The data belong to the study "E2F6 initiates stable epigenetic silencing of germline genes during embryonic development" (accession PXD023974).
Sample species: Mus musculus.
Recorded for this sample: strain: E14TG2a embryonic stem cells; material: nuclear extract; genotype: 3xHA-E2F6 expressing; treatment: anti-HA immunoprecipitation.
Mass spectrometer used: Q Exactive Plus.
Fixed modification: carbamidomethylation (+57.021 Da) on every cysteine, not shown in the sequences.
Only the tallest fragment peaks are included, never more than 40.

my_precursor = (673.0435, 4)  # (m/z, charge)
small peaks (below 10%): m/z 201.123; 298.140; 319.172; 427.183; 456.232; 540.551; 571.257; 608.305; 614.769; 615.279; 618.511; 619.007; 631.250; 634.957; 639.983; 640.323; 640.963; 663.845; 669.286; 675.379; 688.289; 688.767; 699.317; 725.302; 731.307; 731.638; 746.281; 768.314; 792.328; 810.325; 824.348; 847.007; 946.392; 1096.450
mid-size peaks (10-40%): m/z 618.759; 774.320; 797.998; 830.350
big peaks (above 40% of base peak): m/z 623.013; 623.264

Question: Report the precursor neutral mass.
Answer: Neutral mass = 4 × (m/z − 1.00728) = 2688.145 Da.

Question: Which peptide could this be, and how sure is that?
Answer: SLPAEEGNSGKKDDGGGGSSCQDHSGR
Confidence in the match: confident

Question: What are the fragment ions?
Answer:
b2 201.12
internal PAE 298.14
y3 319.17
internal PAEE 427.18
y4 456.23
y16^3 540.55
y5 571.26
y25^4 623.01
y25^4 13C 623.26
y13^2 631.25
y20^3 669.29
y21^3 688.29
y14^2 688.77
y6 699.32
y22^3 731.31
y15^2 746.28
y23^3 774.32
y24^3 798.00
y16^2 810.33
y25^3 830.35
y8 946.39
y22^2 1096.45